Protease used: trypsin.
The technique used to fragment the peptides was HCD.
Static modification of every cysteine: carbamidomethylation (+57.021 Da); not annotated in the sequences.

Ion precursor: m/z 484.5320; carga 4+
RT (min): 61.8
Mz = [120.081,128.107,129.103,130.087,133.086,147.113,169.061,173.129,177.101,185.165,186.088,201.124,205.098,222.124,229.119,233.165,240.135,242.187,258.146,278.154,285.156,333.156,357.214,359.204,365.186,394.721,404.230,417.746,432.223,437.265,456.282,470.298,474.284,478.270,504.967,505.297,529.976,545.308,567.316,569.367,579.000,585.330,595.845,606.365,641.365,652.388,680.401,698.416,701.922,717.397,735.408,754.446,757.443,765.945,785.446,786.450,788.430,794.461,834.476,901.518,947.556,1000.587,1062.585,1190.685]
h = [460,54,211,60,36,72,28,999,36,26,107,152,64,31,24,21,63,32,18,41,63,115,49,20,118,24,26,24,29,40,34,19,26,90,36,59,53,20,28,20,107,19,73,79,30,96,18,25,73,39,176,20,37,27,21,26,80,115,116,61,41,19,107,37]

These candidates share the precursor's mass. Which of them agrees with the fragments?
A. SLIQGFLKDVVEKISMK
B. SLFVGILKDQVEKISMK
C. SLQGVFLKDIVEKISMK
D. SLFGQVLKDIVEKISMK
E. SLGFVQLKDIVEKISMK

D = SLFGQVLKDIVEKISMK. b and y ions with a match: 10 for A, 12 for B, 17 for C, 21 for D and 19 for E.

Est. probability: 99%
Peaks accounted for: a2 at 173.129; immonium F at 120.081; y1-H2O at 129.103; y6 at 735.408; b2 at 201.124; y3 at 365.186; y7 at 834.476; y14 2+ at 794.461; FGQ internal at 333.156; y15 3+ at 579.000; y9 at 1062.585; GQ internal at 186.088; y11 2+ at 652.388; y4 at 478.270; y5 at 606.365; y12 2+ at 701.922; y10 2+ at 595.845; y1 at 147.113; FG internal at 205.098; GQV internal at 285.156; EK-H2O internal at 240.135; y1-NH3 at 130.087; y14 3+ at 529.976; LKD internal at 357.214; y2 at 278.154; y8 at 947.556; b8 2+ at 437.265; y6-H2O at 717.397; y13-NH3 2+ at 757.443; y10 at 1190.685; FG-CO internal at 177.101; VLKD internal at 456.282; LK internal at 242.187; FGQV internal at 432.223; y13 2+ at 765.945; y8 2+ at 474.284; DI internal at 229.119; y7 2+ at 417.746; y6-H2O 2+ at 359.204; LKDI internal at 470.298; EK internal at 258.146